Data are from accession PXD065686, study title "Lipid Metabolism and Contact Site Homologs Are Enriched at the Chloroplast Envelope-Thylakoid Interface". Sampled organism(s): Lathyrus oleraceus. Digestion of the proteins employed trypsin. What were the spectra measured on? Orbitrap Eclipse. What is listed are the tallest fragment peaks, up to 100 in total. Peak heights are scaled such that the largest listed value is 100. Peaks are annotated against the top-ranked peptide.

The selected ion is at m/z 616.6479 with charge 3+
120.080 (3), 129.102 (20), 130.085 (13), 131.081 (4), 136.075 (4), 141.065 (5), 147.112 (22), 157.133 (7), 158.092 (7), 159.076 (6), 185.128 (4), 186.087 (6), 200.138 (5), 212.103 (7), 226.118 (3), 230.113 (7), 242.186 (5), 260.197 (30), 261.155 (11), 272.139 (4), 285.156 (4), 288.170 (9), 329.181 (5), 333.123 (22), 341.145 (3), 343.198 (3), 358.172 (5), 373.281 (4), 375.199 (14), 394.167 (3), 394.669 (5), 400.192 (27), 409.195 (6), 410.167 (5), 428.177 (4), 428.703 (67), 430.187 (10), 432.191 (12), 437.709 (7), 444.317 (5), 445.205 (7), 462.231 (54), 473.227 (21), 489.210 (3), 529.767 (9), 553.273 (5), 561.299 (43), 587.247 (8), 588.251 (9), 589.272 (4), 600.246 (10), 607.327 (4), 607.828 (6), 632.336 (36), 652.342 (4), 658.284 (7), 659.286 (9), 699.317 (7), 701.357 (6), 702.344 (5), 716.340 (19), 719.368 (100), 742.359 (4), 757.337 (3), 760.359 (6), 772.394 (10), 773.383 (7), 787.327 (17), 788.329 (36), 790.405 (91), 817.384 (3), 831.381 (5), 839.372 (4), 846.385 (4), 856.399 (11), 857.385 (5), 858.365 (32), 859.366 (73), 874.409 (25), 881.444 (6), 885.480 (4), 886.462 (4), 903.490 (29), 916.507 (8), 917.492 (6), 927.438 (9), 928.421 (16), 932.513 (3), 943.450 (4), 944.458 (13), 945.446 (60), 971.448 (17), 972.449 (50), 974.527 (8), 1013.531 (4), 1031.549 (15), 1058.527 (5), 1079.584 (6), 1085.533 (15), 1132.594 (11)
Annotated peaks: 147.11 = y(1) | 261.16 = y(2) | 131.08 = y(2)++ | 375.20 = y(3) | 462.23 = y(4) | 561.30 = y(5) | 632.34 = y(6) | 719.37 = y(7) | 790.41 = y(8) | 903.49 = y(9) | 974.53 = y(10) | 1031.55 = y(11) | 1132.59 = y(12) | 186.09 = b(2) | 333.12 = b(3) | 432.19 = b(4) | 489.21 = b(5) | 716.34 = b(8) | 817.38 = b(9) | 874.41 = b(10) | 945.45 = b(11) | 1058.53 = b(12) | 129.10 = y(1)-H2O | 130.09 = y(1)-NH3 | 358.17 = y(3)-NH3 | 445.21 = y(4)-NH3 | 701.36 = y(7)-H2O | 702.34 = y(7)-NH3 | 772.39 = y(8)-H2O | 773.38 = y(8)-NH3 | 885.48 = y(9)-H2O | 886.46 = y(9)-NH3 | 1013.53 = y(11)-H2O | 607.33 = y(13)-H2O++ | 607.83 = y(13)-NH3++ | 553.27 = b(7)-CH4SO | 600.25 = b(7)-NH3 | 652.34 = b(8)-CH4SO | 699.32 = b(8)-NH3 | 856.40 = b(10)-H2O | 857.39 = b(10)-NH3 | 881.44 = b(11)-CH4SO | 927.44 = b(11)-H2O | 928.42 = b(11)-NH3 | 158.09 = a(2) | 141.07 = internal TG-H2O | 157.13 = internal AL-CO | 159.08 = internal TG | 185.13 = internal AL | 212.10 = internal TGA-H2O | 230.11 = internal TGA | 285.16 = internal VGGA | 329.18 = internal GAVT | 343.20 = internal TGAL
What it could be:
1. NAM[Oxidation]VGGAVTGALASAVSNNK (0.99)
PTMs: oxidation on M3 | Calculated monoisotopic mass: 1846.9207 Da | Error: +0.6 ppm | Matched intensity: 58% | Bonds covered: 16 of 19 | Protein: Outer envelope pore protein 16 (KIW84_057846, A0A9D4X498) | Residues: 102-121